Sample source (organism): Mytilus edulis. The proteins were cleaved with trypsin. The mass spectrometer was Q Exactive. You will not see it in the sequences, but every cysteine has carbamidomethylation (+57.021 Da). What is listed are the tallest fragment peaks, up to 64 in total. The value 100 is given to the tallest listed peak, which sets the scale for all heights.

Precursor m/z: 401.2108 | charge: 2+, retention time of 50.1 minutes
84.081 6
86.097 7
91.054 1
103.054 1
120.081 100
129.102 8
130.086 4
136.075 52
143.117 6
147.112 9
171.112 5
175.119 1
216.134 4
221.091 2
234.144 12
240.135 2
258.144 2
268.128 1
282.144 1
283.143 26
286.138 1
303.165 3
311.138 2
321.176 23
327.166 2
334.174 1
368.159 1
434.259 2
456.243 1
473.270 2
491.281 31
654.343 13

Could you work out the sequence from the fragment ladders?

The precursor sits at m/z 401.2108 with charge 2+, so the neutral mass is 800.407 Da.

For the y series, read from the C-terminus and start from water plus a proton (19.018):
y1 147.112: +128.094 = K
y2 234.144: +87.032 = S
y3 321.176: +87.032 = S
y4 434.259: +113.083 = L/I
y5 491.281: +57.022 = G
y6 654.343: +163.062 = Y
From: last y ion; to: whole peptide (MH+); difference: 147.07 = F

Series: b; read from: N-terminus; start: a proton (1.007):
b2 311.138: +310.131 = possibly F + Y
b3 368.159: +57.021 = G

The match is the peptide FYGISSK. Its calculated mass is 800.407 Da. Note that the steps do not separate L from I.

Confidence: 0.99
Interpreted peaks: immonium K-NH3 84.081, immonium L/I 86.097, immonium F 120.081, y1-H2O 129.102, y1-NH3 130.086, immonium Y 136.075, internal GI-CO 143.117, y1 147.112, internal GI 171.112, y2-H2O 216.134, internal YG 221.091, y2 234.144, internal GIS-H2O 240.135, internal GIS 258.144, a2 283.143, y3-H2O 303.165, b2 311.138, y3 321.176, internal YGI 334.174, b3 368.159, y4 434.259, y5-H2O 473.270, y5 491.281, y6 654.343